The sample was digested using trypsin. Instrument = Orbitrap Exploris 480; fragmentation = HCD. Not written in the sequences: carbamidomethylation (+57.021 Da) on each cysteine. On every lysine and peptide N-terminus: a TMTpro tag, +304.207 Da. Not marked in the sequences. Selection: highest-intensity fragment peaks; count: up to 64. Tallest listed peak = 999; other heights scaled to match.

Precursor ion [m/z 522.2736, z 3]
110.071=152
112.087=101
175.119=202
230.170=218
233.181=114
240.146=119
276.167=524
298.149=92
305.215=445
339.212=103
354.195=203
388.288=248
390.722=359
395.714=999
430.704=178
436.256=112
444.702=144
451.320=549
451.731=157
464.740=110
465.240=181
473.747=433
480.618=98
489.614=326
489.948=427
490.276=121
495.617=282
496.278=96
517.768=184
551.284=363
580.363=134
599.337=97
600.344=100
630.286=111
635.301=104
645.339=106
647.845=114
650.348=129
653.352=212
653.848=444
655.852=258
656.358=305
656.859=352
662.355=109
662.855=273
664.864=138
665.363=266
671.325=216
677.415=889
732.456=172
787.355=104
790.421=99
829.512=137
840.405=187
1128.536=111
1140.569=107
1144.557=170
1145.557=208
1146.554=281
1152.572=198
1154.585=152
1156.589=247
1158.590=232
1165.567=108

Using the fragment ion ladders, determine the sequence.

Precursor (3+) at m/z 522.2736: neutral mass 1563.799 Da.

y-ion ladder, read starting at the C-terminus, from H2O plus a proton (19.018):
y1 451.320: +432.302 = K(+304.21)
y2 580.363: +129.043 = E
y3 677.415: +97.052 = P
Taking the last y ion from MH+ leaves 887.39 = residues left unassigned

The b series is read from the N-terminus and starts from a proton (1.007):
b1 436.256: +435.249 = M with the terminal +304.21
b2 551.284: +115.028 = D

Between the cleavages of b 551.284 and y 677.415, by the precursor mass: 337.11 = residues left unassigned

The steps fix MD<337.11>PEK, where a mass stands for residues that they leave open.

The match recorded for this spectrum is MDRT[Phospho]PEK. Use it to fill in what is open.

RT[Phospho] accounts for the 337.11 gap (calc. 337.115).
The whole peptide comes to 1563.798 Da, against 1563.799 measured.

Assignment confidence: 99%
Identified fragments: 451.320 y1 +K; 580.363 y2 +E; 677.415 y3 +P; 339.212 y3^2+; 436.256 b1 +M; 551.284 b2 +D; 354.195 b3^2+ +R; 444.702 b4^2+ +T[Phospho]; 790.421 b4-H3PO4; 395.714 b4-H3PO4^2+; 489.614 precursor-H3PO4^3+; 112.087 R-NH3 immonium; 305.215 cleaved tag; 489.948 precursor-H3PO4^3+ isotope